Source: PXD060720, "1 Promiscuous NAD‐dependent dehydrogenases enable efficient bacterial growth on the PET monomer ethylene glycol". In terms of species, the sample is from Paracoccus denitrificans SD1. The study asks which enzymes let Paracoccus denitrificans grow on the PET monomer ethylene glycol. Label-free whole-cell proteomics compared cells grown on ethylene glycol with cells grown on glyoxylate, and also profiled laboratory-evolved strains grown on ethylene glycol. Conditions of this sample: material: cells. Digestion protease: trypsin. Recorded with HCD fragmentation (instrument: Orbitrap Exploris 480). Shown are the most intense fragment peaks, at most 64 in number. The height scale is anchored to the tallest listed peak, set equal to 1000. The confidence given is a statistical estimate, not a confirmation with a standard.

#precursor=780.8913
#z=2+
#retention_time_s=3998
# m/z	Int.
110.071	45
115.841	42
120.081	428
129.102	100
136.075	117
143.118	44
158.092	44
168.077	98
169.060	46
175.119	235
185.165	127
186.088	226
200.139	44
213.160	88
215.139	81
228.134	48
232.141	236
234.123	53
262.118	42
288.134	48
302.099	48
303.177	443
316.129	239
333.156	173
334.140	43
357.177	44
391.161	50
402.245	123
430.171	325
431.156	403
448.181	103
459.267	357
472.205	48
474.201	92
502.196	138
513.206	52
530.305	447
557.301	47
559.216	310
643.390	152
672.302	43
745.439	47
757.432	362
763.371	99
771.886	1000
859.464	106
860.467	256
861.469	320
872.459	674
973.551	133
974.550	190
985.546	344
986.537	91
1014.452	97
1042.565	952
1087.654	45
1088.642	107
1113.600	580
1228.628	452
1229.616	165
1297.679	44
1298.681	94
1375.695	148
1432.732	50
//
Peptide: QGFDAGLDNLAGVAGR, 99%
Modifications: none | Molecular formula: C66H105N21O23 | Monoisotopic mass: 1559.7692 Da | Intensity explained: 77% | Cleavages seen: 14 of 15 | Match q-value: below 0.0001 | Source protein: Activator of Hsp90 ATPase 1 family protein (Pden_1216, A1B1C7) | Neutral mass: 1559.768 Da
Peak labels: 120.081 = imm. F; 158.092 = a2; 168.077 = b2-18; 169.060 = b2-17; 175.119 = y1; 186.088 = b2; 200.139 = int. NL-28; 228.134 = int. NL; 232.141 = y2; 303.177 = y3; 316.129 = b3-17; 333.156 = b3; 334.140 = int. FDA; 357.177 = int. DAGL; 391.161 = int. GFDA; 402.245 = y4; 430.171 = b4-18; 431.156 = b4-17; 448.181 = b4; 459.267 = y5; 502.196 = b5-17; 530.305 = y6; 557.301 = y12^2; 559.216 = b6-17; 643.390 = y7; 672.302 = b7-17; 757.432 = y8; 771.886 = precursor-18^2; 872.459 = y9; 985.546 = y10; 1014.452 = b10-17; 1042.565 = y11; 1113.600 = y12; 1228.628 = y13; 1375.695 = y14